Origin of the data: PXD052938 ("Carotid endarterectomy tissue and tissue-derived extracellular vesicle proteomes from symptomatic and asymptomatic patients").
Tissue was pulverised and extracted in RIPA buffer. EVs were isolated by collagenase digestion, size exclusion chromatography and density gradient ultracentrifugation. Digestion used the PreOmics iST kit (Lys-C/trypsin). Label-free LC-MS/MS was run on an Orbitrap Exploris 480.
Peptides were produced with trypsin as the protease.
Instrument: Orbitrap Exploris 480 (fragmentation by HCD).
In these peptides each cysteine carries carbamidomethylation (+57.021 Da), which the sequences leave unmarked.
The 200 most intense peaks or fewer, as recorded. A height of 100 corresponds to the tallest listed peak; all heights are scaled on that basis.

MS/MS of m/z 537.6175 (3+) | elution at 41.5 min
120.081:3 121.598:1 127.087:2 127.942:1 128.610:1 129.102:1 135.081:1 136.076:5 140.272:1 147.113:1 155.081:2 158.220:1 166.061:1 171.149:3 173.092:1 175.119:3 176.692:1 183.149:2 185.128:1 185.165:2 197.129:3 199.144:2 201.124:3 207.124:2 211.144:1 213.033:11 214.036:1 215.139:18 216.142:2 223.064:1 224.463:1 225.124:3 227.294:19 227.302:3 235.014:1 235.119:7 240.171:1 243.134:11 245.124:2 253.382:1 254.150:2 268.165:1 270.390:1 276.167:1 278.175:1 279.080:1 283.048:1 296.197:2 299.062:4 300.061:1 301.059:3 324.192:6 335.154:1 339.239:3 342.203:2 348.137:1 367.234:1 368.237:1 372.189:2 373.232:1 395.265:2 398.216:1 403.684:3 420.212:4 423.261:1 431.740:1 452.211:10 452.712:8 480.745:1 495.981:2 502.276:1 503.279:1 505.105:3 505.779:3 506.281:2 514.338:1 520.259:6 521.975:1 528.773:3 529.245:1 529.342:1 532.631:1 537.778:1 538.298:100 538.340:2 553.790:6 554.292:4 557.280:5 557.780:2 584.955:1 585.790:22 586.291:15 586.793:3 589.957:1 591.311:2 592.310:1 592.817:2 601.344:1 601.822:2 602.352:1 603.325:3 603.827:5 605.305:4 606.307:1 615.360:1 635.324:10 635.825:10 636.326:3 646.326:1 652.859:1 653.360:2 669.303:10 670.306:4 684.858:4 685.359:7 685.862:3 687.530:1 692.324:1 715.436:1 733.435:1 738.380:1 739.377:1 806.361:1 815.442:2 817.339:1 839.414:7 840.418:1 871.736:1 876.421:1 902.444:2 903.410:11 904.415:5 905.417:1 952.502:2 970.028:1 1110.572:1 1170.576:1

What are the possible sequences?
ELVVGPLPHPSYM[Oxidation]R - 0.90; alternatively ELVVGPLPHP[Oxidation]SYMR - 0.10
The site of the modification is ambiguous.

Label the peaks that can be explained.
- 585.790: y10++
- 215.139: a2
- 586.291: y10++ M+1
- 243.134: b2
- 903.410: y7
- 635.324: y11++
- 452.211: y7++
- 669.303: y5
- 635.825: y11++ M+1
- 452.712: y7++ M+1
- 839.414: y7-CH4SO
- 324.192: b3-H2O
- 553.790: y10-CH4SO++
- 557.280: y9++
- 136.076: immonium Y
- 904.415: y7 M+1
- 554.292: y10-CH4SO++ M+1
- 420.212: y7-CH4SO++
- 684.858: y12++
- 605.305: y5-CH4SO
- 670.306: y5 M+1
- 603.325: y11-CH4SO++
- 586.793: y10++ M+2
- 636.326: y11++ M+2
- 225.124: b2-H2O
- 403.684: y6++
- 175.119: y1
- 342.203: b3
- 557.780: y9++ M+1
- 254.150: int. VGP
- 216.142: a2 M+1
- 952.502: y8-CH4SO
- 905.417: y7 M+2
- 606.307: y5-CH4SO M+1
- 652.859: y12-CH4SO++
- 806.361: y6
- 1170.576: y10
- 423.261: b4-H2O
- 367.234: int. VGPL
- 840.418: y7-CH4SO M+1
- 268.165: int. GPL
- 335.154: y5++